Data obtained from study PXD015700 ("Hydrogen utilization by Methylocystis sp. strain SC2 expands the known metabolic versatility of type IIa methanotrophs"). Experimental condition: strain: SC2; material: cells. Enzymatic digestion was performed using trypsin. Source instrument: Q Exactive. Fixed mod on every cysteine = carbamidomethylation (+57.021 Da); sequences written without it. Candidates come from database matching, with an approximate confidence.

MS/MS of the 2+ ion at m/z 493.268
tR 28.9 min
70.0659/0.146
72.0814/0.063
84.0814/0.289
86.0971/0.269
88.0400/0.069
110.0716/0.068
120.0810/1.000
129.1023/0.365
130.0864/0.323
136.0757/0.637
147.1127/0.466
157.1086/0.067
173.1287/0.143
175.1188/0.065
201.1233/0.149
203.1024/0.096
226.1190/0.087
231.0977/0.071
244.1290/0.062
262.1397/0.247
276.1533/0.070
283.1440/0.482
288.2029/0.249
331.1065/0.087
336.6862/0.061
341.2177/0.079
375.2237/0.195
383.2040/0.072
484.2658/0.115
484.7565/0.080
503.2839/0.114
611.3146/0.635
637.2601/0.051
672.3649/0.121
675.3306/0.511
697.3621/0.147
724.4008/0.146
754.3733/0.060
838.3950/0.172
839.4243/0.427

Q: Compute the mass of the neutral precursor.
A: With 1.00728 as the proton mass, (m/z − 1.00728) × 2 = 984.521 Da.

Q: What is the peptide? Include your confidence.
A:
* RPEIDLDK (0.99)

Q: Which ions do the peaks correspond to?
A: 70.07 is Imm-P, 84.08 is Imm-K-NH3, 86.10 is Imm-L/I, 88.04 is Imm-D, 129.10 is y(1)-H2O, 130.09 is y(1)-NH3, 147.11 is y(1), 244.13 is y(2)-H2O, 262.14 is y(2), 375.22 is y(3), 383.20 is b(3), 484.27 is parent-H2O^2, 484.76 is parent-NH3^2, 611.31 is b(5), 724.40 is b(6), 839.42 is b(7)

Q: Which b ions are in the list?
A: b3, b5, b6 and b7.

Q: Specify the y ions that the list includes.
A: y1, y2 and y3.

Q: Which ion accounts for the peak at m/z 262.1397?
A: What appears at m/z 262.1397 is y(2), namely the last 2 residues (DK), charge 1+.